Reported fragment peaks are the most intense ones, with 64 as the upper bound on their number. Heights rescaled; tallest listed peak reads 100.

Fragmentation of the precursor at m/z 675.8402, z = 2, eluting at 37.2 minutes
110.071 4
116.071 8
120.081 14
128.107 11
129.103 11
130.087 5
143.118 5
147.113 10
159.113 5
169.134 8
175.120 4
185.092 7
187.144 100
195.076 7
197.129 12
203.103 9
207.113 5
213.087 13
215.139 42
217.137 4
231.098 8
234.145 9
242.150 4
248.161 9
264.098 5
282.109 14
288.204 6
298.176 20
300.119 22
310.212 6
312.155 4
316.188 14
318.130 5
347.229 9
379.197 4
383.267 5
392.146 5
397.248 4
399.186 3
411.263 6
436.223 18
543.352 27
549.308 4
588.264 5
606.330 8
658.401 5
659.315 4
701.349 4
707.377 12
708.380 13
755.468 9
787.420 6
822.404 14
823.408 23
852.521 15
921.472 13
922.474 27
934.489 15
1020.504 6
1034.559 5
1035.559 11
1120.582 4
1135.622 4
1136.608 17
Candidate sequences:
  [+42.0106]-TSSVFEDPVISK	85%
  none of these	15%
Modifications: acetylation on the N-terminus; Molecular formula: C60H95N13O22; Error: -4.2 ppm; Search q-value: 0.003; Source protein: Small ribosomal subunit protein uS7m (MRPS7, Q9Y2R9); Location: 82-93; Order not shown by the fragments: T1-S2, E6-D7, P8-V9
Ions assigned:
a1: 116.071
imm F: 120.081
y1-H2O: 129.103
y1-NH3: 130.087
y1: 147.113
a2: 203.103
b2-H2O: 213.087
b2: 231.098
y2: 234.145
b3-H2O: 300.119
PVI internal: 310.212
DPV internal: 312.155
b3: 318.130
y3: 347.229
FED internal: 392.146
PVIS internal: 397.248
b4-H2O: 399.186
y5: 543.352
y7: 787.420
y8: 934.489
y10: 1120.582

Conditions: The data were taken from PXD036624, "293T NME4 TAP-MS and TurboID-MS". The sample comes from Homo sapiens. Sample details: strain: HEK293T; material: cells; treatment: bait: NME4. Digestion of the proteins employed trypsin. Instrument: Q Exactive HF (fragmentation by HCD).